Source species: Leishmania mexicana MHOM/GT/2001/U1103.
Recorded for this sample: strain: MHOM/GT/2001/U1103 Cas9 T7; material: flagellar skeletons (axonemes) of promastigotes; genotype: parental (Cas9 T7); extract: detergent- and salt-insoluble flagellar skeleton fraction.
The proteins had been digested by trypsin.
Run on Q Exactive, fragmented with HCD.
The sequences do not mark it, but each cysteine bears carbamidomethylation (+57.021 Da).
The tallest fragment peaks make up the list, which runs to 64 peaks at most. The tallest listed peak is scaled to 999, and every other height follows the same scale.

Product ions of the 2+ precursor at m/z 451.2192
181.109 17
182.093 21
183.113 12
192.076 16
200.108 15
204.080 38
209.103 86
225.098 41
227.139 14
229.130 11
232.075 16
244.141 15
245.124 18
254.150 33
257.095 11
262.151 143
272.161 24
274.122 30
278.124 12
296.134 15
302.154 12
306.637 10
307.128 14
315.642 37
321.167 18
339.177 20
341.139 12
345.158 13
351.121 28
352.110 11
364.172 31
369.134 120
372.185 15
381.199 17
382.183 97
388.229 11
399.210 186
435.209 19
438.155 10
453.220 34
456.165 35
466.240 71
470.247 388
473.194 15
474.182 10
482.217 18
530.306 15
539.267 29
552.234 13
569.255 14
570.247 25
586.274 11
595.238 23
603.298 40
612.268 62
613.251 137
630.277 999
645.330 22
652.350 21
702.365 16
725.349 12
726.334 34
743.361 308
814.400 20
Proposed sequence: SAICAHSR 0.99
Mods: only the fixed ones
Chemical formula: C35H60N14O12S
Precursor error: +0.3 ppm
Matched intensity: 84%
Bond coverage: 6 of 7
Peptide ends: one end was not made by the enzyme
Residues the ladder does not order: S7-R8
Labelled peaks: 181.109 -> internal-AH-CO, 204.080 -> internal-CA-CO, 209.103 -> internal-AH, 225.098 -> internal-HS, 232.075 -> internal-CA, 244.141 -> y2-H2O, 245.124 -> y2-NH3, 254.150 -> b3-H2O, 262.151 -> y2, 272.161 -> b3, 274.122 -> internal-IC, 278.124 -> internal-AHS-H2O, 296.134 -> internal-AHS, 306.637 -> y5-H2O²⁺, 307.128 -> y5-NH3²⁺, 315.642 -> y5²⁺, 345.158 -> internal-AIC, 369.134 -> internal-CAH, 372.185 -> y6²⁺, 381.199 -> y3-H2O, 382.183 -> y3-NH3, 399.210 -> y3, 453.220 -> y4-NH3, 456.165 -> internal-CAHS, 470.247 -> y4, 482.217 -> internal-ICAH, 612.268 -> y5-H2O, 613.251 -> y5-NH3, 630.277 -> y5, 725.349 -> y6-H2O, 726.334 -> y6-NH3, 743.361 -> y6, 814.400 -> y7